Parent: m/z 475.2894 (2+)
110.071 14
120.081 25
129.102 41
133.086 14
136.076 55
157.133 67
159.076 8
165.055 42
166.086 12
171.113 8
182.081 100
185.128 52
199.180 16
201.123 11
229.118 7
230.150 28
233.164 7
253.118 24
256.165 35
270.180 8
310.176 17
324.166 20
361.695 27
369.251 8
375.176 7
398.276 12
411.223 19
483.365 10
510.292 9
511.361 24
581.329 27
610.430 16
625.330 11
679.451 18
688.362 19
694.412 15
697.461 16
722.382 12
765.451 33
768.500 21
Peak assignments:
| m/z | ion |
|---|---|
| 182.081 | y_1 +Y |
| 310.176 | y_2 +K |
| 411.223 | y_3 +T |
| 510.292 | y_4 +V |
| 581.329 | y_5 +A |
| 694.412 | y_6 +L |
| 765.451 | y_7 +A |
| 185.128 | b_2 +AL |
| 256.165 | b_3 +A |
| 369.251 | b_4 +L |
| 768.500 | b_8 |
| 157.133 | a_2 |
| 171.113 | internal AV |
| 201.123 | internal VT |
| 230.150 | internal TK |
| 136.076 | immonium Y |
What it could be: {"ALALAVTKY": "confident, 99%"}
Mods: none
Monoisotopic mass: 948.5644 Da
Error: -0.2 ppm
Share of listed intensity explained: 55%
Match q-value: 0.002
From protein: RNA-binding protein RO60 (RO60, P10155)
Position in protein: 163-171
Organism: Homo sapiens
Order taken from the database: A1-L2

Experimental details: The sample material stems from Homo sapiens. Sample details: extract: HLA-I bound peptides (immunoprecipitation). The peptides under study were measured in the absence of a protease digestion step. Recorded with HCD fragmentation (instrument: Orbitrap Fusion Lumos).